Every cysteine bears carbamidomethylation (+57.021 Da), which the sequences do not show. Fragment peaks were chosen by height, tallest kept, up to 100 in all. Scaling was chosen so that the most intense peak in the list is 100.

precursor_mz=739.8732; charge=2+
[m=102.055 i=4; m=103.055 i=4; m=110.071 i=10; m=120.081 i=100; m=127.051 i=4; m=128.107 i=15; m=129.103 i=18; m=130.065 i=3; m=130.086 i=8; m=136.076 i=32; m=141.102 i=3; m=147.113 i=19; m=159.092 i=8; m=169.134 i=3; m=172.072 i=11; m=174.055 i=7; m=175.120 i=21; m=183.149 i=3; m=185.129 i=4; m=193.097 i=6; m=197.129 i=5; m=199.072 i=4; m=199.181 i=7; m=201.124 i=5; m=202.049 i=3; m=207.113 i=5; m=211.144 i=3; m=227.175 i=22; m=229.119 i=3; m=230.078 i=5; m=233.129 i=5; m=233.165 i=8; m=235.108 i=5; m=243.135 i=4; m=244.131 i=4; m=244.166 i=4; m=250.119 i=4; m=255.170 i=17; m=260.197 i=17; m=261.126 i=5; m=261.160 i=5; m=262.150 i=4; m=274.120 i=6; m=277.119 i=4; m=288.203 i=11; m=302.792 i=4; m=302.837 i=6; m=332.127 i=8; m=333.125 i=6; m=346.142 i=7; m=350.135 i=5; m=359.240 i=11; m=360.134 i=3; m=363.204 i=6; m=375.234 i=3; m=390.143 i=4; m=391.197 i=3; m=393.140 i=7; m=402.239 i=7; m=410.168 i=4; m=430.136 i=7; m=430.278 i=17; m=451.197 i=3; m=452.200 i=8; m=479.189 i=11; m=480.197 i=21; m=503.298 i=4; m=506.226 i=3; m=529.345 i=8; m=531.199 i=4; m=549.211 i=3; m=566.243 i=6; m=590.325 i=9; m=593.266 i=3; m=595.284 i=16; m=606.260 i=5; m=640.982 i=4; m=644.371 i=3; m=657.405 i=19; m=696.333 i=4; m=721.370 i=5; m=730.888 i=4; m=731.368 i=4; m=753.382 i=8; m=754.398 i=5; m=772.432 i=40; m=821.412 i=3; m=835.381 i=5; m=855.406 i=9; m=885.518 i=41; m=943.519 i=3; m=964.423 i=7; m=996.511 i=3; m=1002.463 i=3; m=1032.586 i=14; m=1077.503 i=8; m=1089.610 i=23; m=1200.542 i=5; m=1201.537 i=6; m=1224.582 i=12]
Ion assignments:
y1+	147.113
y7+	835.381
y8+	964.423
y9+	1077.503
y10+	1224.582
b2+	255.170
b3+	402.239
b5+	644.371
y1-H2O+	129.103
y1-NH3+	130.086
a1+	128.107
a2+	227.175
imm. E	102.055
imm. F	120.081
Plausible peptides: {"(+42.01)-IVFLEESSQQEK": "very low, 35%", "another sequence or form": "moderate, 65%"}
Neutral mass: 1477.732 Da

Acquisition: Species of origin: Mus musculus. The sample: strain: C57BL/6; material: jejunum enterocytes. The proteins underwent trypsin digestion. For these spectra the fragmentation method was HCD.